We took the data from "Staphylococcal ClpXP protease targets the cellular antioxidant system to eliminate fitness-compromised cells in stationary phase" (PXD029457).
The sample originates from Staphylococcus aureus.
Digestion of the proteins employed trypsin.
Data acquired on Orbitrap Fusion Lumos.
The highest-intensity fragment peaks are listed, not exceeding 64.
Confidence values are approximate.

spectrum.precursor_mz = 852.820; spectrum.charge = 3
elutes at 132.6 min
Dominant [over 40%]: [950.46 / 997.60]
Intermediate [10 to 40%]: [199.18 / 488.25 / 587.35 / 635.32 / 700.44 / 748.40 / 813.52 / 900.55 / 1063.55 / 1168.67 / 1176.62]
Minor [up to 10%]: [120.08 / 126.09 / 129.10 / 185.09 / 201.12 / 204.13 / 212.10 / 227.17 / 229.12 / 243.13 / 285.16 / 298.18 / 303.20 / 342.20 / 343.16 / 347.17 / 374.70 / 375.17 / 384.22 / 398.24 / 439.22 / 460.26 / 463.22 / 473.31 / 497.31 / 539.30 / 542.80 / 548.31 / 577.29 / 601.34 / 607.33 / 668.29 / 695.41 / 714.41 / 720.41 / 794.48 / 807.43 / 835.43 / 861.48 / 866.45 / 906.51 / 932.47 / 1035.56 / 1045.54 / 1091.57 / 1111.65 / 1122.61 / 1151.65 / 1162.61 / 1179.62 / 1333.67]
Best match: LLPGGYLFLSDLVGNPSLLNK[Acetyl]VGK
Est. probability: 0.90
Lower-ranked matches: none
Modifications: acetylation on K21 | Elemental formula: C120H194N28O33 | Monoisotopic mass: 2555.4363 Da | Explained intensity: 65% | Bond coverage: 15 of 23 | Precursor neutral mass: 2555.438 Da
Annotation: 997.60 y9+; 1168.67 y11+; 700.44 y6+; 635.32 PGGYLF internal; 900.55 y8+; 199.18 a2+; 587.35 y5+; 813.52 y7+; 1176.62 b11+; 488.25 PGGYL internal; 861.48 b8+; 375.17 PGGY internal; 1111.65 y10+; 204.13 y2+; 227.17 b2+; 695.41 PSLLNK[Acetyl] internal; 1151.65 y11-NH3+; 201.12 LS internal; 398.24 LNK[Acetyl] internal; 120.08 imm F; 384.22 NK[Acetyl]V internal; 601.34 b6+; 303.20 y3+; 129.10 y1-H2O+; 285.16 NK[Acetyl] internal; 212.10 NP internal; 342.20 y6-NH3++; 714.41 b7+; 298.18 PSL internal; 463.22 FLSD internal; 126.09 imm K(ac)-NH3; 229.12 DL internal; 185.09 PS internal; 473.31 y4+; 497.31 LNK[Acetyl]V internal